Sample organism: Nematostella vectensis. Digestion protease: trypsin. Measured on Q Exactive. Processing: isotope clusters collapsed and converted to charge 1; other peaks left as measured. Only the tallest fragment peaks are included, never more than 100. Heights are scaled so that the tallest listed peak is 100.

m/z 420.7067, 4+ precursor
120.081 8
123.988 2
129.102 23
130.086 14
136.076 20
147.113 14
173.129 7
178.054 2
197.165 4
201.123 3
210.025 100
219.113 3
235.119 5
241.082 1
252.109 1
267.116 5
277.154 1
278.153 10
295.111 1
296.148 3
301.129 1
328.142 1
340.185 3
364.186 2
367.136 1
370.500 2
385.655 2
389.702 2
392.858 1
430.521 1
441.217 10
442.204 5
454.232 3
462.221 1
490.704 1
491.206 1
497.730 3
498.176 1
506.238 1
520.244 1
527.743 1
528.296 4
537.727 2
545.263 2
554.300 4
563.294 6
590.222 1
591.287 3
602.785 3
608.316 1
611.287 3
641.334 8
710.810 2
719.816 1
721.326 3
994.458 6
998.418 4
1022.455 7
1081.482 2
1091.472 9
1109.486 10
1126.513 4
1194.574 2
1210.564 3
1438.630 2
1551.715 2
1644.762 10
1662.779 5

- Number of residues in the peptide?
  13 amino acid residues.

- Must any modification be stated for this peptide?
  No, none.

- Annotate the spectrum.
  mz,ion
147.113,y1
278.153,y2
441.217,y3
554.300,y4
641.334,y5
389.702,y6^2
1438.630,y11
719.816,y11^2
1551.715,y12
608.316,b5
520.244,b8^2
1126.513,b9
129.102,y1-H2O
130.086,y1-NH3
462.221,y7-H2O^2
527.743,y8-H2O^2
710.810,y11-H2O^2
340.185,b3-NH3
454.232,b4-NH3
591.287,b5-NH3
296.148,b5-NH3^2
1022.455,b8-NH3
1109.486,b9-NH3
364.186,int. SLY
367.136,int. DNH
498.176,int. DNHM
136.076,Imm-Y

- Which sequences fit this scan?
  KIDNHMYHSLYMK
ID confidence: 99%
Other contenders: none in contention